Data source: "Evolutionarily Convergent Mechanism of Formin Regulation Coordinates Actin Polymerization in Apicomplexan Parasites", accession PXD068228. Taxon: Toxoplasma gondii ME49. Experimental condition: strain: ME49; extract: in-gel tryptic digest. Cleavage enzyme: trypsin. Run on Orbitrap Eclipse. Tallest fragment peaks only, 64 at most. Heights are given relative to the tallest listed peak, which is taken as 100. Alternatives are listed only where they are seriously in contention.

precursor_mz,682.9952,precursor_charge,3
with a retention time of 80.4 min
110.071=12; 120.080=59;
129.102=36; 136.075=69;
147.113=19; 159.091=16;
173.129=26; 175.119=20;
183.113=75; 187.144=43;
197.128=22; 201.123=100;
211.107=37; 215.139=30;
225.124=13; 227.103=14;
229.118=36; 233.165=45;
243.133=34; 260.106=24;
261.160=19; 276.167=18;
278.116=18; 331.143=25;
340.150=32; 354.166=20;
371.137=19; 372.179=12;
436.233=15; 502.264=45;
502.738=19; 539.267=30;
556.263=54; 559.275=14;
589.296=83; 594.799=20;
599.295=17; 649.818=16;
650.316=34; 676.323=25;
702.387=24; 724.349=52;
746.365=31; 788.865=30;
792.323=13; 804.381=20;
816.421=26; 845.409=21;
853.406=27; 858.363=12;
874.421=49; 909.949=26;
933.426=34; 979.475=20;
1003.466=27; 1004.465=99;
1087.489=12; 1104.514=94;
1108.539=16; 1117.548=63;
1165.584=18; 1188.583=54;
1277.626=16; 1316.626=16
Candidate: EVELEMQALAEQHNFMK
Conf.: 0.99
Not ruled out: none
Monoisotopic mass: 2045.9550 Da
Mass error: +4.3 ppm
Matched intensity: 50%
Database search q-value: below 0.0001
From protein: Rhoptry neck protein RON1 (RON1, A0A125YHF5)
Residues: 272-288
Taxon: Toxoplasma gondii
Precursor neutral mass: 2045.964 Da
Peak identities:
m/z 110.07: imm. H
m/z 120.08: imm. F
m/z 129.10: y1-H2O
m/z 147.11: y1
m/z 201.12: a2
m/z 211.11: b2-H2O
m/z 215.14: int(EL-CO)
m/z 225.12: int(EL-H2O)
m/z 229.12: b2
m/z 243.13: int(EL)
m/z 260.11: int(MQ)
m/z 331.14: int(MQA)
m/z 340.15: b3-H2O
m/z 354.17: int(ELE-H2O)
m/z 372.18: int(ELE)
m/z 502.74: y8²⁺
m/z 539.27: y4
m/z 559.28: y9²⁺
m/z 594.80: y10²⁺
m/z 649.82: y11-H2O²⁺
m/z 650.32: y11-NH3²⁺
m/z 676.32: y5
m/z 724.35: y12²⁺
m/z 788.87: y13²⁺
m/z 804.38: y6
m/z 845.41: y14²⁺
m/z 933.43: y7
m/z 1004.47: y8
m/z 1117.55: y9
m/z 1188.58: y10
m/z 1316.63: y11